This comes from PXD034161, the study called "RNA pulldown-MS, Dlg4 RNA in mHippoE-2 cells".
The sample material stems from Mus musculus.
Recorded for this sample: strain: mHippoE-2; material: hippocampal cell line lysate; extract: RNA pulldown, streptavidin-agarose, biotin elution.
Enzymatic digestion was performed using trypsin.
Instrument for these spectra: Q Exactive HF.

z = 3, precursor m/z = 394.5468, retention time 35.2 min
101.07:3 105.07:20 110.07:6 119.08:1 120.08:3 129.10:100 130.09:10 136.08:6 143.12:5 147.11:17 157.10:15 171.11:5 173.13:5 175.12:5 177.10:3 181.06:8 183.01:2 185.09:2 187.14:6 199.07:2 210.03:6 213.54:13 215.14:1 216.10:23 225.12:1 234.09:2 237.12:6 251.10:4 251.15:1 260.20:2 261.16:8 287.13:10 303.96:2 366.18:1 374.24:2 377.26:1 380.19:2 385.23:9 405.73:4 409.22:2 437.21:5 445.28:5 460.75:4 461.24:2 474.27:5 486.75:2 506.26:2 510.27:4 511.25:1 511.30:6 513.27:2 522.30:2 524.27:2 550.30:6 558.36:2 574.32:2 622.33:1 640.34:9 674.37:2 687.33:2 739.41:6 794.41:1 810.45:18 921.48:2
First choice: GVSQAVEHINK
Probability: 99%
Intensity explained: 64% | Backbone bonds with an ion: 8 of 10 | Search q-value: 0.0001 | Precursor neutral mass: 1180.619 Da | Residues the ladder does not order: G1-V2, S3-Q4
What each peak is: 101.07 = Imm-Q | 110.07 = Imm-H | 129.10 = a(2) | 130.09 = y(1)-NH3 | 143.12 = internal AV-CO | 147.11 = y(1) | 157.10 = b(2) | 171.11 = internal AV | 216.10 = internal SQ | 251.15 = internal HI | 261.16 = y(2) | 287.13 = internal SQA | 366.18 = internal VEH | 374.24 = y(3) | 380.19 = internal EHI | 405.73 = y(7)^2 | 437.21 = internal AVEH | 460.75 = y(8)-H2O^2 | 461.24 = b(9)^2 | 511.30 = y(4) | 513.27 = y(9)^2 | 622.33 = y(5)-H2O | 640.34 = y(5) | 739.41 = y(6) | 810.45 = y(7) | 921.48 = b(9)